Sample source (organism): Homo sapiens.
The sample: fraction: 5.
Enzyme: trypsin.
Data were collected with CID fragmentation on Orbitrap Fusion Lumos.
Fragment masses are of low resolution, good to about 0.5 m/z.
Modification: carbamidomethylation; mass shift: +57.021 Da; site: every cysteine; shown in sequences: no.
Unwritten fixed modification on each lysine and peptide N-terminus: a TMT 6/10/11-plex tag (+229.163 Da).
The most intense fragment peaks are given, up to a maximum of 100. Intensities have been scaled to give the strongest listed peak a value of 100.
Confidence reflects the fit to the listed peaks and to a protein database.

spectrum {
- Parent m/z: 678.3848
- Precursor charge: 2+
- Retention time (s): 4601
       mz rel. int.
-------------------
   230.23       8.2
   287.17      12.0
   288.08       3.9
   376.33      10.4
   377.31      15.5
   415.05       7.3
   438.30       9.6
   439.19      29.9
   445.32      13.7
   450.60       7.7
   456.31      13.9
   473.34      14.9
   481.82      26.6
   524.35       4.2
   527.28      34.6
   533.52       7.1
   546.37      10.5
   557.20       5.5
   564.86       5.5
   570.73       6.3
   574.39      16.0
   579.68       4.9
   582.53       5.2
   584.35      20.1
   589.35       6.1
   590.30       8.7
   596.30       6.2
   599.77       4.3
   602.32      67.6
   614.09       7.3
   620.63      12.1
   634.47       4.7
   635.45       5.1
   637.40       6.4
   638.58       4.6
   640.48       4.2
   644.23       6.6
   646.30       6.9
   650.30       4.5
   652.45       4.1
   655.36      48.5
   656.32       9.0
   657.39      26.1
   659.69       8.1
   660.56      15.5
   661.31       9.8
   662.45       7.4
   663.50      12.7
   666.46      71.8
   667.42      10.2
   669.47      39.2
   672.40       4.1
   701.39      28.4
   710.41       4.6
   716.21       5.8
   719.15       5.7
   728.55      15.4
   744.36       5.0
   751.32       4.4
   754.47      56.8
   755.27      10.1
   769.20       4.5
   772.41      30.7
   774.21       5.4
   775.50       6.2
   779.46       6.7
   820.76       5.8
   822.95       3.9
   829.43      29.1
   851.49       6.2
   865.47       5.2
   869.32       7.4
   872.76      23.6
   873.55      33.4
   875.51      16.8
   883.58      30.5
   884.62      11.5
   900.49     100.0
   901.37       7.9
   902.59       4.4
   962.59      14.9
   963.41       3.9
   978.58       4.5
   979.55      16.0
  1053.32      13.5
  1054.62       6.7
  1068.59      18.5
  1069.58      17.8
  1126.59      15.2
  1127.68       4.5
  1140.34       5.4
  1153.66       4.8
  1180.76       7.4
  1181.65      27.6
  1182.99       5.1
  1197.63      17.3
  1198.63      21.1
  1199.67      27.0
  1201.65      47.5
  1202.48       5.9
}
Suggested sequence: GWEVAGAPALR [0.99]
Calculated monoisotopic mass: 1354.7560 Da
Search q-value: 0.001
From protein: Mitotic interactor and substrate of PLK1 (MISP, Q8IVT2)
Residues: 527-537
Taxon: Homo sapiens
Neutral mass: 1354.755 Da
Stretches of unproven order: P8-A9
What each peak is: 287.17 = b1+, 438.30 = y4-H2O+, 439.19 = y4-NH3+, 445.32 = a2+, 456.31 = y4+, 473.34 = b2+, 527.28 = y5+, 574.39 = a3+, 584.35 = y6+ or b3-H2O+, 602.32 = b3+, 637.40 = y7-H2O+, 655.36 = y7+, 656.32 = y7+ isotope, 669.47 = parent-H2O++, 701.39 = b4+, 754.47 = y8+, 755.27 = y8+ isotope, 772.41 = b5+, 829.43 = b6+, 865.47 = y9-H2O+, 883.58 = y9+, 884.62 = y9+ isotope, 900.49 = b7+, 901.37 = b7+ isotope, 979.55 = b8-H2O+, 1068.59 = b9+, 1069.58 = y10+, 1153.66 = a10+, 1181.65 = b10+